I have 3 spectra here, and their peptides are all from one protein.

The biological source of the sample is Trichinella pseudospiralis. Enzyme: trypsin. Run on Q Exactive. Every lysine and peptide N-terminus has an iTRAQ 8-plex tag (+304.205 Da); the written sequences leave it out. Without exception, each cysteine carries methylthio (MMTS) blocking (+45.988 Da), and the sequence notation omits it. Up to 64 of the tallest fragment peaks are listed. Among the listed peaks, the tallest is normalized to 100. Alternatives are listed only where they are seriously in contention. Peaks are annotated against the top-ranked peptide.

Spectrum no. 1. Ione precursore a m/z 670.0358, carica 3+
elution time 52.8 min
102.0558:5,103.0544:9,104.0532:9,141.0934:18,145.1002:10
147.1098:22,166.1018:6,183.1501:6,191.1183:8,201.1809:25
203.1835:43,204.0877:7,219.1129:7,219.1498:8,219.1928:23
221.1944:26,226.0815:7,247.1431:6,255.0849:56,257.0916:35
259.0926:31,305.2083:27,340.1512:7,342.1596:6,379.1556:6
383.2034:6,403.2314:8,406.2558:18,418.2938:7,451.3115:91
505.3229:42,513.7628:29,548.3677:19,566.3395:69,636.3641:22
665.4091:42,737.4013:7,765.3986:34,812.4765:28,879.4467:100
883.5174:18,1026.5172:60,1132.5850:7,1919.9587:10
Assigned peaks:
  104.0532 immonium M
  219.1129 internal AF
  247.1431 internal FV
  305.2083 tag ion
  406.2558 b1
  451.3115 y1
  505.3229 b2
  566.3395 y2
  636.3641 b3
  665.4091 y3
  765.3986 b4
  812.4765 y4
  879.4467 b5
  883.5174 y5
  1026.5172 b6
Best hit: TVMENFVAFVDK
Confidence: 0.99

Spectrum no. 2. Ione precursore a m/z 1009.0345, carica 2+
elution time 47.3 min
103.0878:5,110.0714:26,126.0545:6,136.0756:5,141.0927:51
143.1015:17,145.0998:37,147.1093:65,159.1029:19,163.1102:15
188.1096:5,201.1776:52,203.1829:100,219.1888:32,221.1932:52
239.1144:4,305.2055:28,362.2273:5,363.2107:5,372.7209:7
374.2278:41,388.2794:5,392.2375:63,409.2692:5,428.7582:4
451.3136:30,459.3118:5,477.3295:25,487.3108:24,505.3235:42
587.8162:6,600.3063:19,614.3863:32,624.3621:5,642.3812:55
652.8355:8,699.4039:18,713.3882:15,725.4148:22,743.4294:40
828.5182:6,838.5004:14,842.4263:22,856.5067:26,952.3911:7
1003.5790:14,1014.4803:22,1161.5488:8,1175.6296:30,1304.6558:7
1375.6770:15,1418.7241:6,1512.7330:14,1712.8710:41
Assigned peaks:
  110.0714 immonium H
  392.2375 b1
  451.3136 y1
  477.3295 a2
  487.3108 b2-18
  505.3235 b2
  600.3063 y2
  614.3863 a3
  624.3621 b3-18
  642.3812 b3
  652.8355 b9^2
  713.3882 y3
  725.4148 b4-18
  743.4294 b4
  828.5182 a5
  838.5004 b5-18
  842.4263 y4
  856.5067 b5
  1003.5790 b6
  1014.4803 y6
  1161.5488 y7
  1175.6296 b8
  1304.6558 b9
  1375.6770 y9
  1512.7330 y10
Best hit: SLHTLFGDELCK
Confidence: 0.99

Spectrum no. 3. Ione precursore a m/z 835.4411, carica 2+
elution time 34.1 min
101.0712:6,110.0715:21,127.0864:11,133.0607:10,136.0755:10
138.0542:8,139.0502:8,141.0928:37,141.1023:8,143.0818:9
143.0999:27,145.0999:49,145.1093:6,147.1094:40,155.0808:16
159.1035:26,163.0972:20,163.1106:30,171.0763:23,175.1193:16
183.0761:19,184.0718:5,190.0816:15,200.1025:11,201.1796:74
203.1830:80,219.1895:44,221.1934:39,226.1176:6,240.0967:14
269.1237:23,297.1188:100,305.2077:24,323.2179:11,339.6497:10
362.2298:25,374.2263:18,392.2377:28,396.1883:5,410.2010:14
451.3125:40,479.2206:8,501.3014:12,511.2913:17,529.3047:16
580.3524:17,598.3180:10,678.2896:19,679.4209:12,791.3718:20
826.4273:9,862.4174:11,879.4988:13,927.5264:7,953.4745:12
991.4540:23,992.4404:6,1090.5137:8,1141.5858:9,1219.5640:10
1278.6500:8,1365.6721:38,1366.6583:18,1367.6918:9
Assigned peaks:
  110.0715 immonium H
  305.2077 tag ion
  392.2377 b1
  396.1883 b4^2
  451.3125 y1
  501.3014 a2
  511.2913 b2-18
  529.3047 b2
  580.3524 y2
  678.2896 b3
  679.4209 y3
  791.3718 b4
  826.4273 precursor-18^2
  862.4174 b5
  879.4988 y5
  991.4540 b6
  1090.5137 b7
  1141.5858 y7
  1219.5640 b8
  1278.6500 y8
Best hit: SHCIAEVEK
Confidence: 0.99

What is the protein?
Albumin (ALB, P02769, Bos taurus).

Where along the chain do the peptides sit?
SLHTLFGDELCK (89-100), SHCIAEVEK (310-318), TVMENFVAFVDK (569-580).

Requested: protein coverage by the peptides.
Sequence coverage is 5% (33 of 607 residues).